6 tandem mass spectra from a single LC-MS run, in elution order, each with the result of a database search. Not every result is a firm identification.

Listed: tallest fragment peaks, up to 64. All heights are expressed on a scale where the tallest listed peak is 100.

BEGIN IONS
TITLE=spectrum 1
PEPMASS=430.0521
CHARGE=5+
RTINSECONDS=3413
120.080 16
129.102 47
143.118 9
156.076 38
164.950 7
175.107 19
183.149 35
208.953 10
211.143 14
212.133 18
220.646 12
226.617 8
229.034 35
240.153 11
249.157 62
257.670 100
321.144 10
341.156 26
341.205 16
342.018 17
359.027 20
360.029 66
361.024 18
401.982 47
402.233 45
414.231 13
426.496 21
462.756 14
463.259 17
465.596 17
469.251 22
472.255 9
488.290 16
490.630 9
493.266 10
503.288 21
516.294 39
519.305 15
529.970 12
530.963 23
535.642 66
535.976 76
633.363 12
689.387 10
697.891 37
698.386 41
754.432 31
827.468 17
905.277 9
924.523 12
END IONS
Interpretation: KKN[Deamidated]GIPLELRTVDLVKGQH
Confidence in the match: 90%
Modified residues: deamidation on N3
Theoretical neutral mass: 2145.2270 Da
Backbone bonds with an ion: 9 of 18
Annotated peaks:
* 535.98 = y_14^3 13C
* 535.64 = y_14^3
* 129.10 = b_2^2
* 156.08 = y_1
* 697.89 = y_12^2
* 754.43 = y_13^2
* 341.16 = y_3
* 469.25 = y_4
* 503.29 = y_13^3
* 465.60 = y_12^3
* 341.21 = y_6^2
* 414.23 = KN[Deamidated]GI internal
* 633.36 = y_11^2
* 226.62 = y_4-17^2

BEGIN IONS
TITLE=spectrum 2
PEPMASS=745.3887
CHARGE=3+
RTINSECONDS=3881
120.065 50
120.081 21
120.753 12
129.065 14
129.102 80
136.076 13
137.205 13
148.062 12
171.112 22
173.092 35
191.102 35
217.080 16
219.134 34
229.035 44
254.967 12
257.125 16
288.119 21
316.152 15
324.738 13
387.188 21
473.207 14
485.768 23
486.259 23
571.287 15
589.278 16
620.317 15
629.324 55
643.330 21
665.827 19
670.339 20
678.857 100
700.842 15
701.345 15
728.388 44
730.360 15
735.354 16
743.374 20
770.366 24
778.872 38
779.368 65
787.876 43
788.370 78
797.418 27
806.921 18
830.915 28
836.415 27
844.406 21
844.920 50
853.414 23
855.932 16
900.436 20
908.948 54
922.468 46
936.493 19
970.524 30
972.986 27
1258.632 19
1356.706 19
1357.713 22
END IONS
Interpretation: KTKEQANAVSEAVVSSVN[Deamidated]TVAT
Confidence in the match: 85%
Other contenders: other, probability 15%
Modified residues: deamidation on N18
Theoretical neutral mass: 2233.1438 Da
Backbone bonds with an ion: 8 of 21
Source protein: Gamma-synuclein (SNCG, O76070)
Protein's organism: Homo sapiens
Annotated peaks:
* 678.86 = b_13^2
* 779.37 = y_8
* 629.32 = b_12^2
* 120.07 = y_1
* 922.47 = b_18^2
* 728.39 = b_14^2
* 191.10 = y_2
* 173.09 = y_2-18
* 970.52 = b_9
* 972.99 = b_19^2
* 485.77 = b_9^2
* 171.11 = b_3-17^2
* 1357.71 = b_13 13C
* 288.12 = SEA internal
* 387.19 = AVSE internal
* 670.34 = b_13-17^2
* 1356.71 = b_13
* 257.13 = ANA internal
* 620.32 = b_12-18^2

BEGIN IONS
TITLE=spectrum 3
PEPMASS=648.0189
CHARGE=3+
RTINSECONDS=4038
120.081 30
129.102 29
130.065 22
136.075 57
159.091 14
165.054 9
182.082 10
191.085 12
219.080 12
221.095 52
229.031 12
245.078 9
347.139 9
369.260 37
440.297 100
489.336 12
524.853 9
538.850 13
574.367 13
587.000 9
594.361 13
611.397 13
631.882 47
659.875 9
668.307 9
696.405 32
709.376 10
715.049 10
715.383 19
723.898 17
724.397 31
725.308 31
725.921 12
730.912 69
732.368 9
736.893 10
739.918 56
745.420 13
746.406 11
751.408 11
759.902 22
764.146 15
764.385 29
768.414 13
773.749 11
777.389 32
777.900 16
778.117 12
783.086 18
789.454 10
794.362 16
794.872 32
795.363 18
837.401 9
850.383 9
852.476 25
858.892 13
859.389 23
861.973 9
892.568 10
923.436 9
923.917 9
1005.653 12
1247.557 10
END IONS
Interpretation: RIVAPGKGILAADESVGSMA
Confidence in the match: 99%
Modified residues: none
Theoretical neutral mass: 1941.0353 Da
Backbone bonds with an ion: 11 of 19
Source protein: Fructose-bisphosphate aldolase C (ALDOC, P09972)
Protein's organism: Homo sapiens
Peptide ends: one end was not made by the enzyme
Annotated peaks:
* 440.30 = b_4
* 730.91 = b_15-18^2
* 739.92 = b_15^2
* 221.10 = y_2
* 631.88 = b_13^2
* 369.26 = b_3
* 696.41 = b_14^2
* 852.48 = b_18-18^2
* 574.37 = b_12^2
* 538.85 = b_11^2
* 1005.65 = b_10
* 892.57 = b_9
* 789.45 = b_16^2
* 347.14 = y_4-18

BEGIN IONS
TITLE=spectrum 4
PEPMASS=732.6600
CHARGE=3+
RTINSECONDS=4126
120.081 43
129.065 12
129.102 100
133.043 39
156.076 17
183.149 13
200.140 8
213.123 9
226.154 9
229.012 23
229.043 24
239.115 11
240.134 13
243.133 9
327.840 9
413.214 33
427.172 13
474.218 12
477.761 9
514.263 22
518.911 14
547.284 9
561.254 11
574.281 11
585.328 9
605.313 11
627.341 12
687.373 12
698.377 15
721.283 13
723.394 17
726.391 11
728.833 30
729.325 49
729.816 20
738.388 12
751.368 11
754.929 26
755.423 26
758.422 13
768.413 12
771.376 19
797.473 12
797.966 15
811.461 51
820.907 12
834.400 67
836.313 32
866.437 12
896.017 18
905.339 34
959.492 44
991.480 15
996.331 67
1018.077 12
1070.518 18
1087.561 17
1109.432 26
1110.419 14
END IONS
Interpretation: KESESC[Carbamidomethyl]DC[Carbamidomethyl]LQGFQLTHSLG
Confidence in the match: 99%
Modified residues: carbamidomethylation on C6 and carbamidomethylation on C8
Theoretical neutral mass: 2194.9623 Da
Backbone bonds with an ion: 10 of 18
Peptide ends: one end was not made by the enzyme
Annotated peaks:
* 996.33 = b_8
* 959.49 = y_9
* 120.08 = immonium F
* 133.04 = immonium C(cam)
* 413.21 = y_4
* 836.31 = b_7
* 1109.43 = b_9
* 514.26 = y_5
* 1070.52 = y_10-17
* 1087.56 = y_10
* 240.13 = b_2-18
* 721.28 = b_6
* 738.39 = y_7-17
* 627.34 = y_6
* 474.22 = b_4
* 561.25 = b_5

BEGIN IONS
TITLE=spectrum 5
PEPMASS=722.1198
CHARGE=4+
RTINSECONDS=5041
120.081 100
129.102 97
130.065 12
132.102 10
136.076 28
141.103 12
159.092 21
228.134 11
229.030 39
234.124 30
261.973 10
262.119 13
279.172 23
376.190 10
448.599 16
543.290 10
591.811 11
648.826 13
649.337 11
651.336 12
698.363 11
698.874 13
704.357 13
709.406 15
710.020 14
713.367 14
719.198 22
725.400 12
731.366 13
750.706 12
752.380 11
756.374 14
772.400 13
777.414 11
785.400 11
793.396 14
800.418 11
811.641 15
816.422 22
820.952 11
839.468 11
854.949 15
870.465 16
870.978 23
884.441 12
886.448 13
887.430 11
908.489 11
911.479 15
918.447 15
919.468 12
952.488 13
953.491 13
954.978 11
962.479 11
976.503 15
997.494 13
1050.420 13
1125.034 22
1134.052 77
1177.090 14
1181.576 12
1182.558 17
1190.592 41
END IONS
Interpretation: KKIEPELDGSAQ[Deamidated]VTSHDASTNGLINFI
Confidence in the match: 65%
Other contenders: KKIEPELDGSAQVTSHDASTN[Deamidated]GLINFI, probability 15%; other, probability 20%
Annotated peaks (first sequence):
* 120.08 = immonium F
* 129.10 = b_2^2
* 1134.05 = b_22^2
* 1190.59 = b_23^2
* 279.17 = y_2
* 1125.03 = b_22-18^2
* 756.37 = b_22^3
* 886.45 = y_17-17^2
* 698.87 = b_13^2
* 1181.58 = b_23-18^2
* 651.34 = y_12^2
* 649.34 = b_12^2
* 376.19 = y_3-17
* 132.10 = y_1

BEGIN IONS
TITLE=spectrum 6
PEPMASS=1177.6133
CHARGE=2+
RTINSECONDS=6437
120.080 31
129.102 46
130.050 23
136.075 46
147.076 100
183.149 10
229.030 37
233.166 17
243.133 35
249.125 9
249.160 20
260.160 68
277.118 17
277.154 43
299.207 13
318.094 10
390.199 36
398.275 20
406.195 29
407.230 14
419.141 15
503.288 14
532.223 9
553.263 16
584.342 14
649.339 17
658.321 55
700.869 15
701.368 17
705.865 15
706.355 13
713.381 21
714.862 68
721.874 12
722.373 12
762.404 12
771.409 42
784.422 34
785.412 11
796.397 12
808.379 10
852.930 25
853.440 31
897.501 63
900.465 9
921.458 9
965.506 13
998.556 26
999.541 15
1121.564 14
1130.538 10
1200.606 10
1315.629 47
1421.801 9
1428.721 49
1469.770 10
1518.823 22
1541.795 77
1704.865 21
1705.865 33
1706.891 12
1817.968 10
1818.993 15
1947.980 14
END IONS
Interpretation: KAVVGEEALTSDDLLYLEFLQ as its M+1 isotope
Confidence in the match: 99%
Modified residues: none
Theoretical neutral mass: 2352.2101 Da
Backbone bonds with an ion: 16 of 20
Source protein: V-type proton ATPase subunit B, brain isoform (ATP6V1B2, P21281)
Protein's organism: Homo sapiens
Annotated peaks:
* 147.08 = y_1
* 1541.80 = b_15
* 714.86 = b_14^2
* 260.16 = y_2
* 897.50 = b_9
* 658.32 = b_13^2
* 1428.72 = b_14
* 1315.63 = b_13
* 136.08 = immonium Y
* 277.15 = LY internal
* 771.41 = b_15^2
* 390.20 = y_3-17
* 243.13 = y_2-17
* 784.42 = b_8
* 1705.87 = b_16 13C
* 120.08 = immonium F
* 406.20 = YLE internal
* 998.56 = b_10
* 852.93 = b_16^2
* 130.05 = y_1-17
* 713.38 = b_7
* 1704.87 = b_16
* 249.16 = LY-28 internal
* 398.28 = b_4
* 277.12 = EF internal
* 553.26 = YLEF internal
* 705.87 = b_14-18^2
* 419.14 = TSDD internal
* 503.29 = LEFL internal
* 407.23 = y_3
* 584.34 = b_6
* 706.36 = b_14-17^2
* 299.21 = b_3
* 762.40 = b_15-18^2
* 318.09 = SDD internal
* 1817.97 = b_17
* 1200.61 = b_12
* 900.47 = b_17-18^2
* 249.13 = EF-28 internal

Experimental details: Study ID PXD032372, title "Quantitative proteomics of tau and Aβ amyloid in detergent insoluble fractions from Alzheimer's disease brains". The sample was taken from Homo sapiens. Sarkosyl-insoluble pellets from frontal cortex of Alzheimer's disease brains were analysed by quantitative proteomics to measure amyloid-beta and tau peptides and their modifications. All runs are from AD brains; there is no control group. Sample details: material: frontal cortex; clinical group: Alzheimer's disease. Protease used: Lys-N. The measurements used Orbitrap Eclipse as the mass spectrometer and HCD for fragmentation.